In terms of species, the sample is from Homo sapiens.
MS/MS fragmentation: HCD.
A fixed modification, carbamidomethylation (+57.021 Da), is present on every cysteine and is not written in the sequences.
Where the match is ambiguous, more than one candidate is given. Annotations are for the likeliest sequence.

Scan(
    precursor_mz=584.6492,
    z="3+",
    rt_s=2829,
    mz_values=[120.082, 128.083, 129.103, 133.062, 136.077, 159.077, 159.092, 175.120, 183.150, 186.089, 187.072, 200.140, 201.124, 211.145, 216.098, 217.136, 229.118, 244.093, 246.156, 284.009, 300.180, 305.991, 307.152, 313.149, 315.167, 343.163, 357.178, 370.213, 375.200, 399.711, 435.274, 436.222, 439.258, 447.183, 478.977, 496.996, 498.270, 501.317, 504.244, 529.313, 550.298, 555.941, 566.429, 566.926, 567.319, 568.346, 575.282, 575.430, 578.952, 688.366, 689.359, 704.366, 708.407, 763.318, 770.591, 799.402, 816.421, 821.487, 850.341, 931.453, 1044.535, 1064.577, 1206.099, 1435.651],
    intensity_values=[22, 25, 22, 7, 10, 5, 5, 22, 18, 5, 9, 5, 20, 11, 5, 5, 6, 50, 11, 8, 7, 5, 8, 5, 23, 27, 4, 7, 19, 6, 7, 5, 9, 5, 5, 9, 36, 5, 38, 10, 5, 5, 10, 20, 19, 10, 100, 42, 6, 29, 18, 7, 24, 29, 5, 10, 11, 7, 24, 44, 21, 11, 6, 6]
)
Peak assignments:
m/z 175.120: y1
m/z 246.156: y2
m/z 375.200: y3
m/z 504.244: y4
m/z 575.282: y5
m/z 688.366: y6
m/z 816.421: y7
m/z 931.453: y8
m/z 1044.535: y9
m/z 370.213: b4
m/z 498.270: b5
m/z 708.407: b7
m/z 821.487: b8
m/z 1064.577: b10
m/z 799.402: y7-NH3
m/z 399.711: y7-H2O^2
m/z 183.150: int. PI-CO
m/z 186.089: int. GQ
m/z 201.124: int. ID-CO
m/z 211.145: int. PI
m/z 216.098: int. DQ-CO
m/z 229.118: int. ID
m/z 244.093: int. DQ
m/z 357.178: int. IDQ
m/z 439.258: int. PIID
m/z 567.319: int. PIIDQ
Proposed peptides:
  IGQAQPIIDQLAEEAR, 99%
Molecular formula: C75H126N22O26
Calculated monoisotopic mass: 1750.9214 Da
Order taken from the database: I1-A4, P6-I7